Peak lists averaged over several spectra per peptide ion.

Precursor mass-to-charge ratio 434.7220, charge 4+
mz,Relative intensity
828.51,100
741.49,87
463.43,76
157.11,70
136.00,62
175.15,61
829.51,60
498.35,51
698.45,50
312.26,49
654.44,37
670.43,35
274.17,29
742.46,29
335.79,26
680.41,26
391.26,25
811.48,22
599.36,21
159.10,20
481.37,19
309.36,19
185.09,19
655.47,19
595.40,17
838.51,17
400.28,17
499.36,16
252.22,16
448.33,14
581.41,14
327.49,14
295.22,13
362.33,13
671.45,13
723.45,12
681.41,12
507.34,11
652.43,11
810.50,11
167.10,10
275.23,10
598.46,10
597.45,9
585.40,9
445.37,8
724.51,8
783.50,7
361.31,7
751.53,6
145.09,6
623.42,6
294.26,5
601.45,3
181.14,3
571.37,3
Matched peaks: 136.00 -> immonium Y, 159.10 -> immonium W, 175.15 -> y1, 274.17 -> b3-H2O, 294.26 -> y2-H2O, 295.22 -> y2-NH3, 312.26 -> y2, 391.26 -> b4, 448.33 -> b5, 463.43 -> y8++, 498.35 -> y3, 499.36 -> y3 isotope, 507.34 -> a6, 597.45 -> y4, 601.45 -> y10++, 654.44 -> y5, 655.47 -> y5 isotope, 670.43 -> a7, 680.41 -> b7-H2O, 681.41 -> b7-H2O isotope, 698.45 -> b7, 741.49 -> y6, 742.46 -> y6 isotope, 810.50 -> y7-H2O, 811.48 -> b8, 828.51 -> y7, 829.51 -> y7 isotope
Likeliest peptide: GPHVGSYLPSSGVWHR [very high]
Mods: none | Formula: C79H114N24O21 | Monoisotopic mass: 1734.8590 Da | Intensity explained: 70% | Order taken from the database: G1-V4

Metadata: organism=Zea mays. Fragment ions were generated by HCD. Fragments were measured at unit resolution, so match them within 0.5 m/z.